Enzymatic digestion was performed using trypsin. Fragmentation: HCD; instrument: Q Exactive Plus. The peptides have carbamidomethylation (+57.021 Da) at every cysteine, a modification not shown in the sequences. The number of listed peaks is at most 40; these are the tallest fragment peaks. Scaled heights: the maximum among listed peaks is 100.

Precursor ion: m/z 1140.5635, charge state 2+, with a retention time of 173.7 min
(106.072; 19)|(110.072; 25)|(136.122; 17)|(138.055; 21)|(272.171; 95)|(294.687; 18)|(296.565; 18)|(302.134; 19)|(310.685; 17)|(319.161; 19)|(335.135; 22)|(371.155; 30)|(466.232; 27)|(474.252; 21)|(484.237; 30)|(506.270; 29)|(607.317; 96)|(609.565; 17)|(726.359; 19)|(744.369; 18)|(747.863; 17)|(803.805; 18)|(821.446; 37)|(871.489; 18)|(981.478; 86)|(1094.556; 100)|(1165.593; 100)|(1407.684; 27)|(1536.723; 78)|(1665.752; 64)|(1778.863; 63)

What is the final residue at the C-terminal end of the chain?
R = arginine.

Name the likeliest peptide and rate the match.
- EATSILEENQALCTITSFPR: 0.99

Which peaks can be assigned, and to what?
272.171,y2 +PR
506.270,y4 +SF
607.317,y5 +T
821.446,y7 +TI
981.478,y8 +C
1094.556,y9 +L
1165.593,y10 +A
1407.684,y12 +NQ
1536.723,y13 +E
1665.752,y14 +E
1778.863,y15 +L
302.134,b3 +EAT
744.369,b7
371.155,b4-H2O
484.237,b5-H2O
726.359,b7-H2O

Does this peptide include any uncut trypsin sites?
No missed cleavages.